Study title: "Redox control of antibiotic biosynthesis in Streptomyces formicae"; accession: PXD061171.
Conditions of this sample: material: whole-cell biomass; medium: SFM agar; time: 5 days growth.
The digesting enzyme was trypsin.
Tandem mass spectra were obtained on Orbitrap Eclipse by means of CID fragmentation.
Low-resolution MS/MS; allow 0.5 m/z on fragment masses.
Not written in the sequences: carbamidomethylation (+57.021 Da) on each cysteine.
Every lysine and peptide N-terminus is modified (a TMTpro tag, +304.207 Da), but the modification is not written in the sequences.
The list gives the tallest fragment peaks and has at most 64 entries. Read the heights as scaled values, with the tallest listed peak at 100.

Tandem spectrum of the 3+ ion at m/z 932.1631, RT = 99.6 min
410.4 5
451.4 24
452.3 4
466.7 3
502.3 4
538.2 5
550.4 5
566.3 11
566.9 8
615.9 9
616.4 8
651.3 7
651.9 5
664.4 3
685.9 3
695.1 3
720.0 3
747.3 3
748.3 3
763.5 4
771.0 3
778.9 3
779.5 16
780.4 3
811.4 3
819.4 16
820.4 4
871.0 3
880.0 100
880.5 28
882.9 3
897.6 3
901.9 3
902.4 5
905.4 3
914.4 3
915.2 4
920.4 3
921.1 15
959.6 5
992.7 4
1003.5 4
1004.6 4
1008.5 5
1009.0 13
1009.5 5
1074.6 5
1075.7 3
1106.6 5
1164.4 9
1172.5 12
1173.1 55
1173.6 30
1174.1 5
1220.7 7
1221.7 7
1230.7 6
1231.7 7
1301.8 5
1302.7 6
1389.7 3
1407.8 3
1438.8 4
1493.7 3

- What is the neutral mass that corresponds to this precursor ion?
  The expression (m/z − 1.00728) × 3 evaluates to 2793.467 Da.

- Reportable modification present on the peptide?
  No, nothing to report.

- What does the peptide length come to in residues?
  21 amino acid residues.

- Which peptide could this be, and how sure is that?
  GWEAAIAAGVASWNNNVDNVK
Assignment confidence: 99%

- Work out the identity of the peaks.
  y1 451.4
y1 isotope 452.3
y2 550.4
b9(2+) 566.3
b10(2+) 615.9
y3 664.4
b12-H2O(2+) 685.9
y10(2+) 747.3
b13-H2O(2+) 778.9
y4 779.5
y4 isotope 780.4
b5 819.4
b5 isotope 820.4
b15(2+) 901.9
y6 992.7
b7 1003.5
b17(2+) 1009.0
b8 1074.6
b8 isotope 1075.7
y7 1106.6
b20(2+) 1173.1
y8 1220.7
y8 isotope 1221.7
b10 1230.7
b11 1301.8
y9-NH3 1389.7
y10 1493.7

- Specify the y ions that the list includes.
  y1, y2, y3, y4, y6, y7, y8 and y10.